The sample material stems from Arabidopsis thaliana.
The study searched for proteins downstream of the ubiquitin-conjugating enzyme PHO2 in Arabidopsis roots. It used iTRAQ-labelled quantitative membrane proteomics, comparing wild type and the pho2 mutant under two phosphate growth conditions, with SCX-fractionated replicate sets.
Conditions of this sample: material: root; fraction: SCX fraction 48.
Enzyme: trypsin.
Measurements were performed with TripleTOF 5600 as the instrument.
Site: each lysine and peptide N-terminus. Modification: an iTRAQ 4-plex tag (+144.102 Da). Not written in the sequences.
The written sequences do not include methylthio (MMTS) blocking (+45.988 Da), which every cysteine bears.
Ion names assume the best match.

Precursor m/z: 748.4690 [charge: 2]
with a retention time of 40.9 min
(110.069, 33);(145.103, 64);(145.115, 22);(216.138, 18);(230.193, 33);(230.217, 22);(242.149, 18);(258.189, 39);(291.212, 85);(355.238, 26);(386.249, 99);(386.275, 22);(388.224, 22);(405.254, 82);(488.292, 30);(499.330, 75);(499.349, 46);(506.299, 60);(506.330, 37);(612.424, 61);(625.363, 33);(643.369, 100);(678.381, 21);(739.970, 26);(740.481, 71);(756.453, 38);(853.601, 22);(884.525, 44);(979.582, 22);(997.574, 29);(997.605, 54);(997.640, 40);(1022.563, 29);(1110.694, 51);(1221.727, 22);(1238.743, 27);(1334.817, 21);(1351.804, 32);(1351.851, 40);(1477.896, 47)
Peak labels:
m/z 110.069: imm. H
m/z 242.149: internal-QI
m/z 258.189: b1
m/z 291.212: y1
m/z 355.238: internal-QIL
m/z 386.249: b2
m/z 388.224: y2-NH3
m/z 405.254: y2
m/z 488.292: y3-H2O
m/z 499.330: b3
m/z 506.299: y3
m/z 612.424: b4
m/z 625.363: y4-H2O
m/z 643.369: y4
m/z 740.481: b5
m/z 756.453: y5
m/z 979.582: y7-H2O
m/z 997.605: y7
m/z 1110.694: y8
m/z 1221.727: y9-NH3
m/z 1238.743: y9
Peptide matches:
  LQILQIHTNK, probability 0.99
Mods: only the fixed ones
Chemical formula: C62[13C]6H118N18[15N]2O17
Error: +7.3 ppm
Bonds covered: 9 of 9
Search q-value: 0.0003
Stretches of unproven order: none